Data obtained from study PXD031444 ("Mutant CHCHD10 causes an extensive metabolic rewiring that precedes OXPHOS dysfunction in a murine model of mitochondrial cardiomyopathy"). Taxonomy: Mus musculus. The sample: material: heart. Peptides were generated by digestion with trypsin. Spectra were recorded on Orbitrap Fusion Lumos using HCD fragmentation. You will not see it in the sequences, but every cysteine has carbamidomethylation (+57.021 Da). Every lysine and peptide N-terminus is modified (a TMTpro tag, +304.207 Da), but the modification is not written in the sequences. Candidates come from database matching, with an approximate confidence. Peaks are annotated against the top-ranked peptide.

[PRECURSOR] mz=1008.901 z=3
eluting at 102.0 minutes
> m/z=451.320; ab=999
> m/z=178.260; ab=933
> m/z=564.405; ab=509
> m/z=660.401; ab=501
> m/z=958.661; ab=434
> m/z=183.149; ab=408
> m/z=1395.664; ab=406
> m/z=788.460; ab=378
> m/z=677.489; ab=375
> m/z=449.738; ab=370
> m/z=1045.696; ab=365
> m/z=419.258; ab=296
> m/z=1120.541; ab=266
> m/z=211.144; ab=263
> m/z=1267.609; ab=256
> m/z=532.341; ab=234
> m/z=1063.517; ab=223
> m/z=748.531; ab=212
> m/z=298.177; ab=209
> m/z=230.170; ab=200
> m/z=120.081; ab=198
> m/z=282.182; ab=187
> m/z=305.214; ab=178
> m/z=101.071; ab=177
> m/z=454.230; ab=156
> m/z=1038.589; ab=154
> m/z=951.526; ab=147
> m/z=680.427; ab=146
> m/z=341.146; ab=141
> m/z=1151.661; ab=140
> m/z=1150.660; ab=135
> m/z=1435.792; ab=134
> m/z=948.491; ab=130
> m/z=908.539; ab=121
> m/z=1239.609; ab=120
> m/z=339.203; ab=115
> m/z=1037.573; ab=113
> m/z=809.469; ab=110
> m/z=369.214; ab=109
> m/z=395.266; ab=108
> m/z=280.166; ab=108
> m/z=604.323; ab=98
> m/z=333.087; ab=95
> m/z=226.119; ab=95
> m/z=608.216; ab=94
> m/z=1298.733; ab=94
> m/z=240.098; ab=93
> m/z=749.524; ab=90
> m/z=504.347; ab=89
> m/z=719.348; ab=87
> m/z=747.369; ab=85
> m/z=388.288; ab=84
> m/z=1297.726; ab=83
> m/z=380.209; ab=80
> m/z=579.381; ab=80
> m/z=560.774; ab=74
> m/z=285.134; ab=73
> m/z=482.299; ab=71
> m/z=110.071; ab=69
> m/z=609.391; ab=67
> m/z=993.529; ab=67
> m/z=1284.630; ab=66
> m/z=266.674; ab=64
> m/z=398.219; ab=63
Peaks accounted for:
451.320	y1+
564.405	y2+
677.489	y3+
748.531	y4+
958.661	y6+
1045.696	y7+
419.258	b1+
532.341	b2+
660.401	b3+
788.460	b4+
948.491	b5+
1063.517	b6+
1120.541	b7+
1267.609	b8+
1395.664	b9+
504.347	a2+
1239.609	a8+
183.149	internal PI-CO
211.144	internal PI
226.119	internal QP
280.166	internal PIS-H2O
282.182	internal PLA
298.177	internal PIS
333.087	internal CDG
339.203	internal QPI
369.214	internal SPLA
395.266	internal PLAL
101.071	imm Q
120.081	imm F
305.214	tag ion
Putative peptide: NLQQCDGFQPISTSVSPLALIK [secure, 99%]
Calculated mass: 3023.6611 Da
Intensity explained: 64%
Backbone bonds with an ion: 15 of 21
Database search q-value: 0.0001
Organism: Mus musculus